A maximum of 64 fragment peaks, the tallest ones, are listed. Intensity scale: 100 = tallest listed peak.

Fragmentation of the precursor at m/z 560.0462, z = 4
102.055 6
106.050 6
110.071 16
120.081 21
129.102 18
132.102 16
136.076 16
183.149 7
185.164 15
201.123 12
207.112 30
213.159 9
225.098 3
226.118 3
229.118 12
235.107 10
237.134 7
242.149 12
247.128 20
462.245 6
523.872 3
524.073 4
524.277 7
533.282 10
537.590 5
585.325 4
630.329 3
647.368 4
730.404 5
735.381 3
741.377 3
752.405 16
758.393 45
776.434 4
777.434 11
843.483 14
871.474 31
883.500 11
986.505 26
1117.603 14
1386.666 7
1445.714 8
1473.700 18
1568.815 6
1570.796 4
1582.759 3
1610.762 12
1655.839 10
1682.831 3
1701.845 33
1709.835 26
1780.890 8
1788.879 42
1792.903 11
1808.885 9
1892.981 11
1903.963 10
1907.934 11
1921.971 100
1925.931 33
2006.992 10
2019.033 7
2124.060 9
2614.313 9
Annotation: 106.050 y1+ +S; 1701.845 y13+; 1788.879 y14+ +S; 1925.931 y15+ +H; 2124.060 y17+ +VV; 213.159 b2+ +IV; 1921.971 b15+; 2019.033 b16+ +P; 201.123 y2-H2O+; 1907.934 y15-H2O+; 2006.992 y16-H2O+; 1903.963 b15-H2O+; 185.164 a2+; 102.055 imm E; 110.071 imm H; 136.076 imm Y
Candidates:
- IVVHSPSRPWWERYQPIS (fairly high, 90%)
PTMs: none
Error: +0.7 ppm
Source protein: Alpha-amylase 1 (Amy1, P00687)
Position in protein: 64-81
Protein's organism: Mus musculus
Measured neutral mass: 2236.156 Da
Stretches of unproven order: P6-Q15

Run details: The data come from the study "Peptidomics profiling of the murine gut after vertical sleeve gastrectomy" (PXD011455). The sample was sourced from Mus musculus. Sample conditions: extract: 80% acetonitrile supernatant, HLB solid phase extraction, reduced and alkylated peptides. Protease digestion: not performed. Instrument of acquisition: Q Exactive.